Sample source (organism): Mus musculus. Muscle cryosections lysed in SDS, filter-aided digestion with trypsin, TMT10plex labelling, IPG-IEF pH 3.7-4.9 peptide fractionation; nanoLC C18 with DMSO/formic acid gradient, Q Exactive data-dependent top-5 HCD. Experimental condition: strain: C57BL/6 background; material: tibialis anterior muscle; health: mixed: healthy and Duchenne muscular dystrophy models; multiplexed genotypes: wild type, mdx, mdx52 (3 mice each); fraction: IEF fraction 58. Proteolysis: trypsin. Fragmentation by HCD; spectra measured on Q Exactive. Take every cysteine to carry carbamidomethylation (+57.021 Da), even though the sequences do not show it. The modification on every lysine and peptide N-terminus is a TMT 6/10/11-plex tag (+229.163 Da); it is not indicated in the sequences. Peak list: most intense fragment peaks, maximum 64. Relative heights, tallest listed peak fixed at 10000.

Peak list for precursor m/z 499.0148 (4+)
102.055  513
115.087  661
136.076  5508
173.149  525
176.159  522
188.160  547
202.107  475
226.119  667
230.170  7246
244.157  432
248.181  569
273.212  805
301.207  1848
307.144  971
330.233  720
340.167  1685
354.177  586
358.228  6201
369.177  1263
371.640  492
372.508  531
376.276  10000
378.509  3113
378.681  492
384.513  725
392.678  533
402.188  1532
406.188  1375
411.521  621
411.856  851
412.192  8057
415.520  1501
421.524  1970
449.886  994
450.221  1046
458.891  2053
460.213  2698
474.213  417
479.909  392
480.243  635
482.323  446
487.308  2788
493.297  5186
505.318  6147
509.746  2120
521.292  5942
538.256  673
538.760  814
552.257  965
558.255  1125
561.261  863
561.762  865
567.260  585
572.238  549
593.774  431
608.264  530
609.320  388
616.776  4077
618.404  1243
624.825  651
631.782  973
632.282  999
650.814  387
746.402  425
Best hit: AGYPQYVSEILEK and a calcium ion in place of two protons (+37.947 Da), position not fixed by the fragments [90%]
Species: Mus musculus; Measured neutral mass: 1992.030 Da
Fragment annotation: 376.276 -> y1 | 230.170 -> intact tag | 358.228 -> b2 | 505.318 -> y2 | 521.292 -> b3 | 136.076 -> imm. Y | 493.297 -> a3 | 487.308 -> y2-H2O | 301.207 -> b1 | 618.404 -> y3 | 273.212 -> a1 | 330.233 -> a2 | 226.119 -> internal-PQ | 102.055 -> imm. E | 244.157 -> y2-H2O++ | 746.402 -> b5